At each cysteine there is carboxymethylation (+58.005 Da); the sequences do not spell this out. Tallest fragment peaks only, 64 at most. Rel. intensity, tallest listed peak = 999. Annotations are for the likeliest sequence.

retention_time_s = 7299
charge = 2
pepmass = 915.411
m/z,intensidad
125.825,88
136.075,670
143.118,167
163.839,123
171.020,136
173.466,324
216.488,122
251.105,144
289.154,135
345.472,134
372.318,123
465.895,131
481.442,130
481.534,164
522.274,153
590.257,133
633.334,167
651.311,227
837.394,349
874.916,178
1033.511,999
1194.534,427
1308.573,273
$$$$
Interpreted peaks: y(4) 522.274; y(5) +E 651.311; y(6) +W 837.394; y(8) +PV 1033.511; y(9) +C 1194.534; b(11) 1308.573; a(2) 143.118; int(YS) 251.105; immonium Y 136.075
Rank 1: AVYSTNCPVWEEAFR
Match confidence: highly likely
Elemental formula: C82H116N20O26S | Calculated mass: 1828.8090 Da | Intensity explained: 62% | Bond coverage: 5 of 14 | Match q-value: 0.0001 | Protein: Extended synaptotagmin-1 (ESYT1, Q9BSJ8) | Protein positions: 516-530 | Organism: Homo sapiens

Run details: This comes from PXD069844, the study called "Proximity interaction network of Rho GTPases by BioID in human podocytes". Source organism: Homo sapiens. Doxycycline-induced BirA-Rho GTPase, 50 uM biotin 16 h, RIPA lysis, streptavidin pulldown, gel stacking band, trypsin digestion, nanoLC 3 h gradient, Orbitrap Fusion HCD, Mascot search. Sample conditions: material: immortalized podocytes, streptavidin pulldown. The proteins had been digested by trypsin. MS instrument: Orbitrap Fusion.